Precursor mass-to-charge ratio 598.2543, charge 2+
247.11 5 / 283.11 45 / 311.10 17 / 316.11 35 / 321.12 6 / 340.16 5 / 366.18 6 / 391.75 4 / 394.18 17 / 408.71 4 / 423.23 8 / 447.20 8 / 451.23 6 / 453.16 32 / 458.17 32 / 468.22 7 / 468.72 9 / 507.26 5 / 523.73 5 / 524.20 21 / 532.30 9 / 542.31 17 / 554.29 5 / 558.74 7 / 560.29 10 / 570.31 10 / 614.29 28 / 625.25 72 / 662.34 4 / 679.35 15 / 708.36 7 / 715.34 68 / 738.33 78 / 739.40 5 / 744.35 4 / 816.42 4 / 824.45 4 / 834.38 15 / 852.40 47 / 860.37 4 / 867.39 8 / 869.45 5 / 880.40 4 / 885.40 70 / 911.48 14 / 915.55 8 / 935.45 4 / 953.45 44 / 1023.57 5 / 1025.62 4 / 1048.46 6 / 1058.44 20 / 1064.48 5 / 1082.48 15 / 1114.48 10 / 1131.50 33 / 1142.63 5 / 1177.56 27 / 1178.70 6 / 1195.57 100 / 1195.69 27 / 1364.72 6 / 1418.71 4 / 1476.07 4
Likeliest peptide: M[+15.9949]YFLTAHHC[+57.0215]
P(correct): 0.99
Other possibilities: none
Modified residues: oxidation on M1 and carbamidomethylation on C9
Theoretical neutral mass: 1194.4950 Da
Mass error: -0.8 ppm
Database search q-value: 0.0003
Protein match: Protease 1 (P15636)
Residues whose order the peaks leave open: H8-C9
Assignments: y2 316.11; y3 453.16; y4 524.20; y5 625.25; y6 738.33; y7 885.40; y8 1048.46; b2 311.10; b3 458.17; b7 880.40; y7-H2O 867.39; b2-CH4SO 247.11; b3-CH4SO 394.18; b4-CH4SO 507.26; a2 283.11; internal LTAH 423.23

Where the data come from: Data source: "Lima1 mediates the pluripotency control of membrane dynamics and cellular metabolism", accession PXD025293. Sample: Mus musculus. Digestion protease: trypsin. Spectrometer: timsTOF Pro. Note that fragments of known charge are reported as if singly charged.